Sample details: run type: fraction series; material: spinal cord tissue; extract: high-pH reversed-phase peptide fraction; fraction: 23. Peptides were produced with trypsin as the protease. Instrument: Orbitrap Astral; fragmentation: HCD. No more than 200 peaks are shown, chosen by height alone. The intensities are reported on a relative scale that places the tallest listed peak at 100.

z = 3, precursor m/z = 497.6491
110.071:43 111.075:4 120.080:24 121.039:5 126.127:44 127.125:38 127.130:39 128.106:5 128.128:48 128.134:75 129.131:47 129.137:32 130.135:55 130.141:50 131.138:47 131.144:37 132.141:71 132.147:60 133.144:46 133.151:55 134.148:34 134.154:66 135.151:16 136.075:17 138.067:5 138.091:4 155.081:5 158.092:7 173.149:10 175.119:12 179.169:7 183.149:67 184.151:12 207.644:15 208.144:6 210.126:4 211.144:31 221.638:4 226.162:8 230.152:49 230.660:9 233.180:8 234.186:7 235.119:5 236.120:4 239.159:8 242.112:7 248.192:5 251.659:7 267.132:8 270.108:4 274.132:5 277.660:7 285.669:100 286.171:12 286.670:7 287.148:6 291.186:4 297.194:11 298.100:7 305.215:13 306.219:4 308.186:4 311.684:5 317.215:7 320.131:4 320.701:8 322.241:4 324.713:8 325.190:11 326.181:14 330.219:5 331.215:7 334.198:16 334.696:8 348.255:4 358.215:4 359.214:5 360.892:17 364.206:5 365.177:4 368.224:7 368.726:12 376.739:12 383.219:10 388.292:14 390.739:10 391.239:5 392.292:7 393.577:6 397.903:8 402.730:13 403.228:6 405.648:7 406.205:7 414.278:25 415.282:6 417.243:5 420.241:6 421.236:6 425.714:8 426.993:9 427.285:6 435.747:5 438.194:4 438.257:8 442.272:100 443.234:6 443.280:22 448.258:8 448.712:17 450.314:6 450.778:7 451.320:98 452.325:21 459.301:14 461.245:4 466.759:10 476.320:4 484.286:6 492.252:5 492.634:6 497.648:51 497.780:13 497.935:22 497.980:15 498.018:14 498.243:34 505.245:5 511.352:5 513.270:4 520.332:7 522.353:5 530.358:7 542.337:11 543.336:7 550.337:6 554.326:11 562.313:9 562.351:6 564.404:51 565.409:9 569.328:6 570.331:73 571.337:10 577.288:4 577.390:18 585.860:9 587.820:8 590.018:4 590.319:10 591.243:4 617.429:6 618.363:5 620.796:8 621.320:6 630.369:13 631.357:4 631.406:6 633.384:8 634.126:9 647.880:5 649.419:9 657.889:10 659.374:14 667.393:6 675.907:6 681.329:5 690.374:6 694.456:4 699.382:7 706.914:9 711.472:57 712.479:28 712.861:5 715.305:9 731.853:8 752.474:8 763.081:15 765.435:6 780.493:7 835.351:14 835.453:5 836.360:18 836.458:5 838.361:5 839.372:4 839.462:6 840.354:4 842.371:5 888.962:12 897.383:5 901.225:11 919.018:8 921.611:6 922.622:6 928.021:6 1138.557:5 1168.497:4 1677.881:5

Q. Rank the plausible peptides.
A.
  (+304.21)-HQPIFIK(+304.21), probability 0.95

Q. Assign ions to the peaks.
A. immonium H = 110.071; immonium H iso1 = 111.075; immonium F = 120.080; reporter ion = 126.127; reporter ion = 127.125; reporter ion = 127.130; reporter ion = 128.128; reporter ion = 128.134; reporter ion = 129.131; reporter ion = 129.137; reporter ion = 130.135; reporter ion = 130.141; reporter ion = 131.138; reporter ion = 131.144; reporter ion = 132.141; reporter ion = 132.147; reporter ion = 133.144; reporter ion = 133.151; reporter ion = 134.148; reporter ion = 134.154; reporter ion = 135.151; int. PI-CO = 183.149; int. PI-CO iso1 = 184.151; int. PI = 211.144; b(1)++ = 221.638; y(1)++ = 226.162; b(2)++ = 285.669; b(2)++ iso1 = 286.171; b(2)++ iso2 = 286.670; intact tag = 305.215; intact tag iso1 = 306.219; b(3)-H2O++ = 325.190; b(3)++ = 334.198; b(3)++ iso1 = 334.696; int. PIF = 358.215; b(4)++ = 390.739; b(4)++ iso1 = 391.239; a(1) = 414.278; a(1) iso1 = 415.282; b(1) = 442.272; b(1) iso1 = 443.280; y(1) = 451.320; y(1) iso1 = 452.325; prec+++ = 497.648; prec+++ iso1 = 497.980; a(2) = 542.337; a(2) iso1 = 543.336; y(2) = 564.404; y(2) iso1 = 565.409; b(2) = 570.331; b(2) iso1 = 571.337; b(3) = 667.393; y(3)-NH3 = 694.456; y(3) = 711.472; y(3) iso1 = 712.479; y(5) = 921.611; y(5) iso1 = 922.622

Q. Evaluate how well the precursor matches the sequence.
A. Calculated m/z: 497.6495; error: -0.8 ppm.

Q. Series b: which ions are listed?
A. b1, b2, b3 and b4.

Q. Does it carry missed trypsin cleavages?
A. It has none.

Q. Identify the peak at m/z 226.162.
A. That's y(1)++ at m/z 226.162, in other words the last residue (K), charge 2+.